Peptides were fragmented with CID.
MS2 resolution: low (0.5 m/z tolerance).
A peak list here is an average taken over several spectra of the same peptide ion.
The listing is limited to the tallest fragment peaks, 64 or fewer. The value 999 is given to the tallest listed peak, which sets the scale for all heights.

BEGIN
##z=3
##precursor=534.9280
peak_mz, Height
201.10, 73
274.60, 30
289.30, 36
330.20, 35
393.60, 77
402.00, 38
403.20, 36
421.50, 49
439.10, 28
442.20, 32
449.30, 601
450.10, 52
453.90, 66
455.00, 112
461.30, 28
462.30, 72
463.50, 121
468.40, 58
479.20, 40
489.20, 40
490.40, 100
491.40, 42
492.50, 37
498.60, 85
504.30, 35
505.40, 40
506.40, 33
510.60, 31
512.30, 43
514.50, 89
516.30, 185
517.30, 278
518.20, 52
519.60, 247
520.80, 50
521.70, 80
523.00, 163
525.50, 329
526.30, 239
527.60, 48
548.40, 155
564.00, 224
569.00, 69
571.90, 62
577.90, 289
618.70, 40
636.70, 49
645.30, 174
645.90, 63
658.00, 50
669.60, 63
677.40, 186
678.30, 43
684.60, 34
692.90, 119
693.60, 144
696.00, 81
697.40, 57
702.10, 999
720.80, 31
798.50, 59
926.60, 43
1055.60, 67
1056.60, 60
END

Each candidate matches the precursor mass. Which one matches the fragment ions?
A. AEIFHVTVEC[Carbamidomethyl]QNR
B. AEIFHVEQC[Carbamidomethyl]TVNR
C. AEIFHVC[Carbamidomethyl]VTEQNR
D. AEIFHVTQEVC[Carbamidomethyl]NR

Selected: D, AEIFHVTQEVC[Carbamidomethyl]NR.

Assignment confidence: 99%
Fragment matches:
289.30,y2
449.30,y3
548.40,y4
677.40,y5
453.90,y7(2+)
571.90,y9(2+)
645.30,y10(2+)
702.10,y11(2+)
201.10,b2
461.30,b4
697.40,b6
798.50,b7
926.60,b8
1055.60,b9
577.90,b10(2+)
658.00,b11(2+)
692.90,y11-H2O(2+)
455.00,b8-H2O(2+)
519.60,b9-H2O(2+)
450.10,y3 M+1
678.30,y5 M+1